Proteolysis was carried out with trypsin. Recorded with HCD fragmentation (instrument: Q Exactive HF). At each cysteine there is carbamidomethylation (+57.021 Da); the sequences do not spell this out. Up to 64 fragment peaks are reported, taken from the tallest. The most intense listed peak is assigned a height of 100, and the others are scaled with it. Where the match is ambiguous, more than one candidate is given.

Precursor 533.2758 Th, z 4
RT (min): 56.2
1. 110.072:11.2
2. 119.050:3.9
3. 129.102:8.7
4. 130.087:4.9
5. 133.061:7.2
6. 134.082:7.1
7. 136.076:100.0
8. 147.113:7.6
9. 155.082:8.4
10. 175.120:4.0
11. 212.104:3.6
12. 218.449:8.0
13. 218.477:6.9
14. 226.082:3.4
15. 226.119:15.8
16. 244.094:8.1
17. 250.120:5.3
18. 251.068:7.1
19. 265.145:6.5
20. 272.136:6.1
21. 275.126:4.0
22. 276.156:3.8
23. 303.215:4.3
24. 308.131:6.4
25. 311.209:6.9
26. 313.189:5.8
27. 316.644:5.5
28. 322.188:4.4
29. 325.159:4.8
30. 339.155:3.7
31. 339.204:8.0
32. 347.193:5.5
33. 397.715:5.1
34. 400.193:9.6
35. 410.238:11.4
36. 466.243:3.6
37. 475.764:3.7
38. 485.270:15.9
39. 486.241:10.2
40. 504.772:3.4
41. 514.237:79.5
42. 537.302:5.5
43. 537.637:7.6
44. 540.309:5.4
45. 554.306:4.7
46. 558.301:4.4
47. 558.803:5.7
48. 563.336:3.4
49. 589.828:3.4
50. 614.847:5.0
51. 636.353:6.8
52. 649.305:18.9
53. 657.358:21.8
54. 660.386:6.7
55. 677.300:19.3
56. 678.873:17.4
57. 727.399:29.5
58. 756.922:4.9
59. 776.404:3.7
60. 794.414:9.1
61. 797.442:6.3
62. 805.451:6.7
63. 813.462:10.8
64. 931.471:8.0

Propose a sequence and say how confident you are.
RDQNYPGAIAIHHPNVAEK (0.99)

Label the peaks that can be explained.
110.072 [Imm-H]; 129.102 [y1-18]; 130.087 [y1-17]; 136.076 [Imm-Y]; 147.113 [y1]; 155.082 [int. PG]; 212.104 [int. PN]; 226.119 [int. PGA]; 244.094 [int. DQ]; 272.136 [b2]; 275.126 [int. HH]; 276.156 [y2]; 313.189 [int. GAIA]; 322.188 [int. AIH]; 339.155 [b5^2+]; 339.204 [int. PGAI]; 347.193 [y3]; 397.715 [y7^2+]; 400.193 [b3]; 410.238 [y11^3+]; 466.243 [y8^2+]; 485.270 [y14^3+]; 486.241 [a4]; 514.237 [b4]; 558.301 [y10^2+]; 558.803 [y10^2+ 13C]; 614.847 [y11^2+]; 649.305 [a5]; 657.358 [y6]; 677.300 [b5]; 678.873 [y13^2+]; 727.399 [y14^2+]; 776.404 [y7-18]; 794.414 [y7]; 931.471 [y8]

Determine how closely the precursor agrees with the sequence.
Computed m/z 533.2764, giving -1.2 ppm error.

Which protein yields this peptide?
Protease 1 (P15636, Achromobacter lyticus), residues 342 to 360.